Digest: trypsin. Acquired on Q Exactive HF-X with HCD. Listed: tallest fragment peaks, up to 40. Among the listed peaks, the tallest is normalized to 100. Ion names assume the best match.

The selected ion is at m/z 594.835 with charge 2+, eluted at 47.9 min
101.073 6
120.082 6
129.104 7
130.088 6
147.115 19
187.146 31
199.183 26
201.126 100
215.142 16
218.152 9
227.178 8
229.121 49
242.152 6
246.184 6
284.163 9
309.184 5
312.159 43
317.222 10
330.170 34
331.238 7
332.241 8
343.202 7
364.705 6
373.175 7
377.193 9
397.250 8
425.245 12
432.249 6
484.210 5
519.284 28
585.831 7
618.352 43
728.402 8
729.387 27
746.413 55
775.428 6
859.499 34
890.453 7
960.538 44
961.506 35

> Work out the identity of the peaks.
147.115: y1 +K, 246.184: y2 +V, 317.222: y3 +A, 432.249: y4 +D, 519.284: y5 +S, 618.352: y6 +V, 746.413: y7 +Q, 859.499: y8 +L, 229.121: b2 +DL, 330.170: b3 +T, 129.104: y1-H2O, 130.088: y1-NH3, 728.402: y7-H2O, 729.387: y7-NH3, 364.705: y7-H2O++, 312.159: b3-H2O, 425.245: b4-H2O, 201.126: a2, 585.831: parent-H2O++, 187.146: internal LT-CO, 215.142: internal LT, 242.152: internal LQ, 343.202: internal TLQ, 373.175: internal VSDA, 101.073: imm. Q

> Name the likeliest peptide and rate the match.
{"DLTLQVSDAVK": "99%"}

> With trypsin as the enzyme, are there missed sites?
Count: 0.

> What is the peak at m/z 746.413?
The ion observed at m/z 746.413 is y7. It represents the last 7 residues (QVSDAVK), charge 1+.

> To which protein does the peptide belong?
ATP-dependent Clp protease ATP-binding subunit (KII88_08540, A0AB35G192, Leuconostoc gelidum), residues 638 to 648.